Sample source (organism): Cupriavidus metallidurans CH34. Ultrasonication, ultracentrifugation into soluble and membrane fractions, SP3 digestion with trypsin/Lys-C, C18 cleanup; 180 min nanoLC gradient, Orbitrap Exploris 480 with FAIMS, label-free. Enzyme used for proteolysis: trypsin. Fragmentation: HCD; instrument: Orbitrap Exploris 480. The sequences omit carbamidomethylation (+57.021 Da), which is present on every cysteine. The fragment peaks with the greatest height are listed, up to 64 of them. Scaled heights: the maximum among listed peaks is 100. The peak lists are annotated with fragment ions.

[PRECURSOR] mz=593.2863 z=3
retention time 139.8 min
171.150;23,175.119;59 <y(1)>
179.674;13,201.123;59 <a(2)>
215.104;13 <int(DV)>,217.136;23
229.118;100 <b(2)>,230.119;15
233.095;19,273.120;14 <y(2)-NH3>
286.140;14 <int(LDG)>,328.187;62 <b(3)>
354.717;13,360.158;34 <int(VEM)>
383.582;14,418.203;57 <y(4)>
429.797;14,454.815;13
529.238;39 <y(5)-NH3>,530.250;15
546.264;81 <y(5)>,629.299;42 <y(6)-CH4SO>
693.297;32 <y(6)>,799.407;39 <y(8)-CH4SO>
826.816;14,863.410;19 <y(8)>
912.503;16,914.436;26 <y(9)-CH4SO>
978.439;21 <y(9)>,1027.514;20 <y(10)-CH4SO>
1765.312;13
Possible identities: {"LDVVEMLDGLM[Oxidation]QGADR": "99%"}
Mods: oxidation on M11 | Chemical formula: C73H124N20O27S2 | Monoisotopic mass: 1776.8386 Da | Precursor error: -0.9 ppm | Backbone bonds with an ion: 8 of 15